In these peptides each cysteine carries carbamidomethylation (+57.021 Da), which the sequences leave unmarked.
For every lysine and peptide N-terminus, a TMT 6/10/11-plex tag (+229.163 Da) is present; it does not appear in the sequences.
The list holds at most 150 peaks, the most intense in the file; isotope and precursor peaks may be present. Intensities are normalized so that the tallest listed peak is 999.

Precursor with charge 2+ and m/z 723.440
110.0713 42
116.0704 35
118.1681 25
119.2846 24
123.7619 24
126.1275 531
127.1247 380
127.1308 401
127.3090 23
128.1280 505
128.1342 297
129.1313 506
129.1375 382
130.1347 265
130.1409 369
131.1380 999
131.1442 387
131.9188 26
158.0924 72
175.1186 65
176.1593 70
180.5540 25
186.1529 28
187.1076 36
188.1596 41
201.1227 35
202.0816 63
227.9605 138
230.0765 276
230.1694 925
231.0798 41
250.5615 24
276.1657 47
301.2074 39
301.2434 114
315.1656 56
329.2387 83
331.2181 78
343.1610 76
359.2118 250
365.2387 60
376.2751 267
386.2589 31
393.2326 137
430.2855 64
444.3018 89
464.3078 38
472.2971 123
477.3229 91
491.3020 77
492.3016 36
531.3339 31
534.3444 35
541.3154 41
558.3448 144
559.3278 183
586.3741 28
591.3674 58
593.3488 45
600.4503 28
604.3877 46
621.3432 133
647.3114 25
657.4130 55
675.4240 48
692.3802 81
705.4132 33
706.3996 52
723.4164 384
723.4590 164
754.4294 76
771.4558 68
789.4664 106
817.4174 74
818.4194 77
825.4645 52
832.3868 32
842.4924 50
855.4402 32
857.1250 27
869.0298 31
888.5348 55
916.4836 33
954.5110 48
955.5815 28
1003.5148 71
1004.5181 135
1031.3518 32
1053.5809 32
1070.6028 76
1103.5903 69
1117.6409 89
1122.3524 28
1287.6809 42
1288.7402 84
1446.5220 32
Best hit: VTQVNAIDK
Est. probability: 99%
Formula: C58[13C]8H114N14[15N]2O19; Bonds covered: 8 of 8; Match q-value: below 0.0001; From protein: Neural-cadherin (CadN, O15943); Protein positions: 1317-1325; Taxon: Drosophila melanogaster; Neutral mass: 1444.865 Da; Residues the ladder does not order: none
Ion assignments:
126.1275 reporter
127.1247 reporter
127.1308 reporter
128.1280 reporter
128.1342 reporter
129.1313 reporter
129.1375 reporter
130.1347 reporter
130.1409 reporter
131.1380 reporter
131.1442 reporter
230.1694 whole tag
301.2434 a1
329.2387 b1
376.2751 y1
430.2855 b2
491.3020 y2
492.3016 y2 isotope
541.3154 b3-17
558.3448 b3
559.3278 y8^2
586.3741 y3-18
604.3877 y3
657.4130 b4
675.4240 y4
754.4294 b5-17
771.4558 b5
789.4664 y5
825.4645 b6-17
842.4924 b6
888.5348 y6
955.5815 b7
1053.5809 b8-17
1070.6028 b8
1117.6409 y8

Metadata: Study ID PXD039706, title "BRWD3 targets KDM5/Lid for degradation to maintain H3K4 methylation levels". Organism(s): Drosophila melanogaster. Enzymatic digestion was performed using trypsin. Fragmentation: HCD; instrument: Orbitrap Fusion.